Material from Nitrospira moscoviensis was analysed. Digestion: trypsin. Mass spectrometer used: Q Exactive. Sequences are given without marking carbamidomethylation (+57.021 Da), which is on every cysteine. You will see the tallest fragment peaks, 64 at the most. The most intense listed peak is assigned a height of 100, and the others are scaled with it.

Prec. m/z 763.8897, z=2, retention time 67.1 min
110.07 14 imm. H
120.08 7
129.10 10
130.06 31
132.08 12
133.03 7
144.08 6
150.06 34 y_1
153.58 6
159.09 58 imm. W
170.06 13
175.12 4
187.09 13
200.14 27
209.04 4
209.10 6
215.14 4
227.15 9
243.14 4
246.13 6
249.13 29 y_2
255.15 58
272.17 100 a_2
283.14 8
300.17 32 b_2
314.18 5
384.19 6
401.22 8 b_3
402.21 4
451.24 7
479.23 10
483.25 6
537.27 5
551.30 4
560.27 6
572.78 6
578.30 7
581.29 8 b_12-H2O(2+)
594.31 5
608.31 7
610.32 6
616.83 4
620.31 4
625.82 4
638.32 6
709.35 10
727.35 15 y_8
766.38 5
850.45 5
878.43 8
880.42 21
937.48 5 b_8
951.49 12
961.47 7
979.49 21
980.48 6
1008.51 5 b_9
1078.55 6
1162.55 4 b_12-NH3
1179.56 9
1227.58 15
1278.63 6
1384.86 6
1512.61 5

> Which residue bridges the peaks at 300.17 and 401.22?
Gap of 101.05 observed, consistent with residue mass 101.05 for threonine (T).

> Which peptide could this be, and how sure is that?
- WLTGQTIHAGGGVVM: high

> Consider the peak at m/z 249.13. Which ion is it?
The ion y_2 accounts for m/z 249.13: the last 2 residues (VM), charge 1+.

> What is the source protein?
Putative oxidoreductase (NITMOv2_0018, A0A0K2G7A5), residues 229 to 243.

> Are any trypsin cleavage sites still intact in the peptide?
No missed cleavages.

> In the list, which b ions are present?
b2, b3, b8 and b9.